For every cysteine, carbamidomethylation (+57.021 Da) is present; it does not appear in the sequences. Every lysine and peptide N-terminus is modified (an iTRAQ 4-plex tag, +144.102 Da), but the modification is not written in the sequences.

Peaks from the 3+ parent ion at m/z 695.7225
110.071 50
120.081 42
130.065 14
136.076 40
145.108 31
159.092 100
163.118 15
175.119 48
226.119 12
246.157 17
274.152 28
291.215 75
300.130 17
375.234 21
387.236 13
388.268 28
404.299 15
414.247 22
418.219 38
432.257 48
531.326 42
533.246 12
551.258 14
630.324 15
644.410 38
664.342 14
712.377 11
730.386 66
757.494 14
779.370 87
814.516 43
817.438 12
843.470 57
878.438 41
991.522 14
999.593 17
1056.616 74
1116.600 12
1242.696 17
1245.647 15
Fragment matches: 159.09 immonium W, 1056.62 y11, 730.39 b6, 843.47 b7, 432.26 b3, 175.12 y1, 814.52 y8, 531.33 y5, 644.41 y6, 145.11 cleaved tag, 414.25 b3-H2O, 375.23 y3, 999.59 y10, 300.13 int GGQG, 1242.70 y12, 757.49 y7, 712.38 b6-H2O
Best candidate: SVTPSNLWGGQGLLGVSIR
Match probability: 0.99
Other candidates: none in contention
Mods: only the fixed ones | Calculated mass: 2084.1500 Da | Error: -2.1 ppm | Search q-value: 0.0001 | Protein's organism: Mus musculus | Specificity: one end was not made by the enzyme | Residues whose order the peaks leave open: S1-T3, P4-N6, G10-Q11, G15-V16, S17-I18

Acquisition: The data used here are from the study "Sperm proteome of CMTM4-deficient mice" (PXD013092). Origin (species): Mus musculus. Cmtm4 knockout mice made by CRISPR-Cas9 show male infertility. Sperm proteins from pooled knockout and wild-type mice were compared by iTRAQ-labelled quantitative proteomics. Recorded for this sample: material: sperm; itraq mix: Cmtm4 knockout and wild type. For digestion, trypsin was used. Instrument: Q Exactive.